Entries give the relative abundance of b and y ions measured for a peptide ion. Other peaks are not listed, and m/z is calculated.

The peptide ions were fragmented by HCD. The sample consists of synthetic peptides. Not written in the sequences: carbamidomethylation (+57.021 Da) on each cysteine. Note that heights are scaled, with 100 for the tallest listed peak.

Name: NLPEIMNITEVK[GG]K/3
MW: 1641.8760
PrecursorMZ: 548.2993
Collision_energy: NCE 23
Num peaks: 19
147.113 1 y1
228.134 15 b2
359.708 3 y5++
389.251 1 y2
473.272 1 y7++
488.319 3 y3
538.792 3 y8++
567.314 1 b5
617.362 5 y4
659.855 1 y10++
698.354 4 b6
708.382 100 y11++
718.409 11 y5
764.924 1 y12++
812.397 3 b7
831.493 1 y6
945.536 2 y7
1076.577 1 y8
1189.661 1 y9

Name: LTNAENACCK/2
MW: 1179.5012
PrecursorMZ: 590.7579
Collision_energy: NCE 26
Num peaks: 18
147.113 5 y1
215.139 44 b2
307.143 13 y2
329.182 11 b3
400.219 15 b4
426.671 2 y7++
467.174 17 y3
483.692 35 y8++
529.262 5 b5
534.216 30 y9++
538.211 15 y4
643.305 2 b6
652.254 37 y5
714.342 3 b7
781.297 50 y6
852.334 38 y7
966.377 100 y8
1067.424 21 y9

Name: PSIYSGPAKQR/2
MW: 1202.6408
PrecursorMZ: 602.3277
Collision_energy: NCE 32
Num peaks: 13
175.119 23 y1
185.092 39 b2
298.176 22 b3
453.743 14 y8++
510.285 10 y9++
553.801 11 y10++
599.362 13 y5
656.384 40 y6
743.416 87 y7
901.478 42 b9
906.479 100 y8
1019.563 22 y9
1106.595 33 y10

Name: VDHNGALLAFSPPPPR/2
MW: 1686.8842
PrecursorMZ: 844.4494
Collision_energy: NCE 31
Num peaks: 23
175.119 22 y1
352.162 42 b3
369.224 6 y3
466.204 34 b4
466.277 20 y4
563.330 100 y5
594.263 53 b6
650.362 48 y6
707.347 41 b7
737.402 49 y14++
794.915 7 y15++
797.430 60 y7
820.431 32 b8
868.468 93 y8
891.468 19 b9
981.552 90 y9
1038.537 20 b10
1094.636 58 y10
1125.569 20 b11
1165.673 17 y11
1222.694 55 y12
1319.674 7 b13
1336.737 49 y13

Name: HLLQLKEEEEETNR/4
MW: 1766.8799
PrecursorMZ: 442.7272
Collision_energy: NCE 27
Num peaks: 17
175.119 18 y1
195.608 7 y3++
246.650 3 b4++
251.150 43 b2
289.162 31 y2
364.234 18 b3
390.210 100 y3
431.761 9 b7++
492.293 31 b4
496.282 40 b8++
519.252 55 y4
560.803 34 b9++
605.377 47 b5
625.325 16 b10++
648.295 11 y5
689.846 3 b11++
733.472 2 b6

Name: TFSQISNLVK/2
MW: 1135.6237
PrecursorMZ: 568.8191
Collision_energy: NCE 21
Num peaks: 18
147.113 14 y1
246.181 7 y2
249.123 83 b2
336.155 10 b3
359.265 2 y3
401.245 1 y7++
444.761 22 y8++
464.214 8 b4
473.308 6 y4
518.295 10 y9++
560.340 56 y5
577.298 10 b5
664.330 1 b6
673.424 22 y6
801.483 12 y7
888.515 100 y8
891.457 2 b8
990.525 4 b9

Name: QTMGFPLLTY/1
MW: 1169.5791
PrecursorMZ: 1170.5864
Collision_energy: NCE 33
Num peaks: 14
182.081 8 y1
230.114 27 b2
283.129 32 y2
361.154 8 b3
396.213 23 y3
418.175 32 b4
509.297 5 y4
565.244 27 b5
606.350 100 y5
662.297 6 b6
753.418 9 y6
775.381 6 b7
888.465 4 b8
989.512 3 b9

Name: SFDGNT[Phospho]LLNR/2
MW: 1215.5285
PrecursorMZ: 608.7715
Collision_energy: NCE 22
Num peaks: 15
175.119 12 y1
235.108 56 b2
289.162 47 y2
350.135 35 b3
402.246 44 y3
407.156 3 b4
434.208 7 y7++
491.721 54 y8++
515.330 15 y4
521.199 7 b5
565.255 11 y9++
696.344 13 y5
810.387 10 y6
867.408 51 y7
982.435 100 y8

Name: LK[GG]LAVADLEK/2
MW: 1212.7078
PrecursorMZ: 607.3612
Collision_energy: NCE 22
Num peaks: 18
147.113 5 y1
276.155 4 y2
356.229 44 b2
389.239 8 y3
469.313 22 b3
504.266 4 y4
540.350 9 b4
550.819 27 y9++
575.304 17 y5
639.419 12 b5
674.372 15 y6
710.456 4 b6
745.409 41 y7
825.483 8 b7
858.493 100 y8
938.567 3 b8
1067.609 7 b9
1100.631 2 y9

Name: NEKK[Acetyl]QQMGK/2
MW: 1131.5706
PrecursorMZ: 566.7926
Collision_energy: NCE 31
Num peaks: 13
147.113 28 y1
204.134 58 y2
244.093 27 b2
335.175 34 y3
445.250 67 y7++
463.233 11 y4
509.771 38 y8++
542.293 25 b4
591.292 41 y5
761.397 100 y6
798.410 12 b6
889.492 68 y7
1018.535 8 y8

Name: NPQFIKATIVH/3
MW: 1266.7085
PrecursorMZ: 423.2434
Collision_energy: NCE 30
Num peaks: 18
156.077 100 y1
212.103 4 b2
235.142 3 y4++
255.145 31 y2
270.661 5 y5++
334.708 19 y6++
340.162 4 b3
368.229 19 y3
391.250 11 y7++
464.784 31 y8++
469.277 31 y4
487.230 2 b4
528.814 6 y9++
540.314 39 y5
577.340 15 y10++
668.409 18 y6
781.493 5 y7
928.561 4 y8

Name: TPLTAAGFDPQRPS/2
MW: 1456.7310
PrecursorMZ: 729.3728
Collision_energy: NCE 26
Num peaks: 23
199.108 26 b2
203.103 29 y2
312.192 36 b3
359.204 7 y3
413.239 30 b4
484.277 21 b5
555.314 23 b6
584.315 100 y5
612.335 7 b7
628.325 29 b12++
630.323 27 y12++
676.852 5 b13++
678.849 20 y13++
699.342 25 y6
759.404 8 b8
846.410 13 y7
874.430 29 b9
903.432 65 y8
974.469 56 y9
1045.506 40 y10
1146.554 41 y11
1255.643 8 b12
1259.638 18 y12

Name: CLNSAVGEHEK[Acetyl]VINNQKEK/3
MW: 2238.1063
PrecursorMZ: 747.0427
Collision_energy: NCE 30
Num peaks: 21
147.113 1 y1
274.122 27 b2
276.155 4 y2
388.165 11 b3
404.250 4 y3
475.197 2 b4
546.234 1 b5
646.352 4 y5
704.881 12 y11++
760.395 10 y6
797.913 32 y13++
847.447 37 y14++
873.479 9 y7
882.966 24 y15++
926.482 41 y16++
972.547 8 y8
983.503 100 y17++
1040.045 7 y18++
1142.653 2 y9
1271.695 3 y10
1594.818 2 y13

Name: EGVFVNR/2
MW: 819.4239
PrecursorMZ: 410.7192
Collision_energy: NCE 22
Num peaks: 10
175.119 5 y1
187.071 13 b2
268.153 30 y4++
286.140 8 b3
289.162 69 y2
317.687 9 y5++
388.230 84 y3
535.299 100 y4
634.367 8 y5
691.389 5 y6